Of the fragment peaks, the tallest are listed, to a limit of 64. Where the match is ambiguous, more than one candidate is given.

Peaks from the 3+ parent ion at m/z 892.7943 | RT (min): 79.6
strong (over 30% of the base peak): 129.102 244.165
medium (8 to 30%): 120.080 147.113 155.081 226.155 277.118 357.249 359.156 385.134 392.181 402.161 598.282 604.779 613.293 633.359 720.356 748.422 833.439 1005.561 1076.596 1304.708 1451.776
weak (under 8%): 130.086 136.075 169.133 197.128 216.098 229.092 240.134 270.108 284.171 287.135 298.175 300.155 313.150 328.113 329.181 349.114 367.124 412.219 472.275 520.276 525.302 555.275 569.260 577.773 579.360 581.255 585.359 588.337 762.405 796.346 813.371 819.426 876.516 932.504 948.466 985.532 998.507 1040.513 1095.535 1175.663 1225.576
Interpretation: (carb)-KDDPVTNLNNAFEVAEKYLDIPK [secure]
Formula: C119H186N30O40
Monoisotopic mass: 2675.3443 Da
Precursor mass error: +6.3 ppm
Explained intensity: 78%
Cleavages seen: 17 of 22
Protein: Alpha-actinin-4 (ACTN4, O43707)
Protein's organism: Homo sapiens
Precursor neutral mass: 2675.361 Da
Labelled peaks:
244.165  y2
129.102  y1-H2O
120.080  imm F
385.134  b3-NH3
402.161  b3
226.155  y2-H2O
357.249  y3
147.113  y1
1076.596  y9
748.422  y6
598.282  b5
613.293  b11++
392.181  internal YLD
1304.708  y11
1451.776  y12
604.779  b11-NH3++
1005.561  y8
277.118  internal FE
577.773  b10++
1175.663  y10
169.133  internal PV-CO
581.255  b5-NH3
287.135  b2
876.516  y7
520.276  internal KYLD
472.275  y4
585.359  y5
270.108  b2-NH3
216.098  internal TN
569.260  b10-NH3++
525.302  internal PVTNL
412.219  internal PVTN
197.128  internal PV
813.371  b7
796.346  b7-NH3
300.155  internal EVA
298.175  internal PVT
1225.576  b11
329.181  internal TNL
229.092  internal NN
136.075  imm Y
328.113  internal DDP
588.337  y10++
130.086  y1-NH3

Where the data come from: The origin of the sample is Homo sapiens. Sample details: clinical group: histologically normal; time: fetal; material: heart; extract: basic reversed-phase peptide fractionation; method: basic reversed-phase fractionation, LTQ Orbitrap Elite; fraction: 27. Proteolysis: trypsin. Which fragmentation method? HCD.